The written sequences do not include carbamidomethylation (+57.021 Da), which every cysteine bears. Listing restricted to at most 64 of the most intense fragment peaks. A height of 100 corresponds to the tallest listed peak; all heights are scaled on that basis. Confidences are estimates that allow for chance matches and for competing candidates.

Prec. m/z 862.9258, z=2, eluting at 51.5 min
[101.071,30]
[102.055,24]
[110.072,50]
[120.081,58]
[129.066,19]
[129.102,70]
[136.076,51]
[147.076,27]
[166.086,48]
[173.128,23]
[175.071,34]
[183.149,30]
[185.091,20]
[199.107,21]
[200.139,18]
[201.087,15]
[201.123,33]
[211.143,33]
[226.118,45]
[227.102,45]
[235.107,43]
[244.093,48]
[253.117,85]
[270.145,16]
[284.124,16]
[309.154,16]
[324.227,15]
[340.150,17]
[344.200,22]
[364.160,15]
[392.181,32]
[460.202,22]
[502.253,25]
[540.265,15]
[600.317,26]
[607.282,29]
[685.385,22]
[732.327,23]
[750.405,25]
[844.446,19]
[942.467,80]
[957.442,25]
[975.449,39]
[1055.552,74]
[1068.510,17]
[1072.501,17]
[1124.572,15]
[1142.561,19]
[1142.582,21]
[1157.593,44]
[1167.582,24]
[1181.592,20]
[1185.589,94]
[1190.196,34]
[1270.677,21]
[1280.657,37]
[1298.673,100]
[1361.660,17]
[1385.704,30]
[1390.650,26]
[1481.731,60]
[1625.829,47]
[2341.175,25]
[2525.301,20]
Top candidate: GSVPEHPSPSPLLSSSF
Conf.: firm
PTMs: none | Precursor mass error: -2.7 ppm | Share of listed intensity explained: 45% | Taxon: Mus musculus | Order not fixed by the main ion series: G1-V3, P4-H6, P7-S10
Labelled peaks: [(102.055, "imm. E"), (110.072, "imm. H"), (120.081, "imm. F"), (166.086, "y1"), (226.118, "b3-H2O"), (235.107, "y2-H2O"), (253.117, "y2"), (324.227, "internal PLL"), (340.150, "y3"), (364.160, "internal PEH"), (540.265, "y5"), (607.282, "b6"), (750.405, "y7"), (957.442, "b10-H2O"), (975.449, "b10"), (1072.501, "b11"), (1157.593, "a12"), (1167.582, "b12-H2O"), (1185.589, "b12"), (1270.677, "a13"), (1280.657, "b13-H2O"), (1298.673, "b13"), (1385.704, "b14"), (1481.731, "y14")]

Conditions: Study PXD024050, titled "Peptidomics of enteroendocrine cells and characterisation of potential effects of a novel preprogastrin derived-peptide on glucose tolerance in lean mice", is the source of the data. Material from Mus musculus was analysed. Digestion enzyme: none used. MS/MS acquired on Q Exactive.